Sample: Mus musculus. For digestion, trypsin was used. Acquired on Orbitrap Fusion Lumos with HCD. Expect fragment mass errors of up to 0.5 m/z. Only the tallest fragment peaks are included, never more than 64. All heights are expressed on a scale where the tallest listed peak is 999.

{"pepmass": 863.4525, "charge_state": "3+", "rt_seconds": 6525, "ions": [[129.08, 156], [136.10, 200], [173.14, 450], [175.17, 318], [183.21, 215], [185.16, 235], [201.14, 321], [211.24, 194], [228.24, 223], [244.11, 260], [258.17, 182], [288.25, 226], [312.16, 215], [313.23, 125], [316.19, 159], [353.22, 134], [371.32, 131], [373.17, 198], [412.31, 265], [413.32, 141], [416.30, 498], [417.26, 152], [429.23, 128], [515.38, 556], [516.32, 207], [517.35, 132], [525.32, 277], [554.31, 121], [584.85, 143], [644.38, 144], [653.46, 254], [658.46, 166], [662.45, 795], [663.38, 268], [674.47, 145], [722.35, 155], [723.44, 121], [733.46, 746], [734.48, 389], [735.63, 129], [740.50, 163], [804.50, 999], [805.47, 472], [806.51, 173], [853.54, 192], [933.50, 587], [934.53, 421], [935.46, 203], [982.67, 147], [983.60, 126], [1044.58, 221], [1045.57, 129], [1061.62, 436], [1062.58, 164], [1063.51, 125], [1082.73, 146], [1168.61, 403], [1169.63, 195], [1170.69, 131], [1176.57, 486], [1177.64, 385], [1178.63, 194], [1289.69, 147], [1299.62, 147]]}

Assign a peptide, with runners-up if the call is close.
IAVQLQSIEADMLDQEAAFVQIR (confidence 99%)

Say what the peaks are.
y1: 175.17
y2: 288.25
y3: 416.30
y4: 515.38
y4(2+): 258.17
y5: 662.45
y6: 733.46
y7: 804.50
y8: 933.50
y9: 1061.62
y10: 1176.57
y11: 1289.69
b2: 185.16
b4: 412.31
b5: 525.32
b6: 653.46
b7: 740.50
b8: 853.54
b9: 982.67
b11: 1168.61
b11(2+): 584.85
b12: 1299.62
y5-H2O: 644.38
y9-NH3: 1044.58
y3 13C: 417.26
y4 13C: 516.32
y5 13C: 663.38
y6 13C: 734.48
y7 13C: 805.47
y8 13C: 934.53
y9-NH3 13C: 1045.57
y9 13C: 1062.58
b11 13C: 1169.63
y10 13C: 1177.64

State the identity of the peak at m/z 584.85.
m/z 584.85: b11(2+), the first 11 residues (IAVQLQSIEAD), charge 2+.